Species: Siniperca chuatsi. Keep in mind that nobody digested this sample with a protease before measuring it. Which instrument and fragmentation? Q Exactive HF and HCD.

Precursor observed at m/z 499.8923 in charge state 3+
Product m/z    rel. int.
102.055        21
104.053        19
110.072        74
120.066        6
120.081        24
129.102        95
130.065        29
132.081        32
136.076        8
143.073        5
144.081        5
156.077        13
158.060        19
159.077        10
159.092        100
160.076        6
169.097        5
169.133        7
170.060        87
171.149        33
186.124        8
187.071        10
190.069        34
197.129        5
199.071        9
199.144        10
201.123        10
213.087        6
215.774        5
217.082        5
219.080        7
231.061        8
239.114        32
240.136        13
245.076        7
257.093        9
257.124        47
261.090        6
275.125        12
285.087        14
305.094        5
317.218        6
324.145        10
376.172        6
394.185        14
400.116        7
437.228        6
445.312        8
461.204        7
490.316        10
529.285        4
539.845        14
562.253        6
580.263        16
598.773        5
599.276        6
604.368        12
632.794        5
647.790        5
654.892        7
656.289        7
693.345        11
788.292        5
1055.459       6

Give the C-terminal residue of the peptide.
Threonine, symbol T.

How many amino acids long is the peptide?
Residues: 11.

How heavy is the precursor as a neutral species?
From (m/z − 1.00728) × 3 we get 1496.655 Da.

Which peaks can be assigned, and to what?
y1 = 120.066 | y2 = 257.124 | y3 = 394.185 | y4 = 580.263 | y5 = 693.345 | y9^2 = 598.773 | y10^2 = 656.289 | y1-H2O = 102.055 | y2-H2O = 239.114 | y3-H2O = 376.172 | y4-H2O = 562.253 | y10-NH3^2 = 647.790 | b6-NH3 = 788.292 | int(IWH) = 437.228 | int(WHH) = 461.204 | Imm-M = 104.053 | Imm-H = 110.072 | Imm-W = 159.092 | y9^2 13C = 599.276

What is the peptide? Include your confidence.
WDDMEKIWHHT
Estimated confidence: 0.99

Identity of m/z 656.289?
Peak m/z 656.289 -> y10^2: the last 10 residues (DDMEKIWHHT), charge 2+.

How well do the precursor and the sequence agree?
The m/z calculates to 499.8908, so the error is +2.9 ppm.

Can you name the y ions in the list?
y1, y2, y3, y4, y5, y9 and y10.

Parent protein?
Skeletal muscle alpha-actin (Q6TKP3), residues 81 to 91 (other genes whose proteins hold it: 1).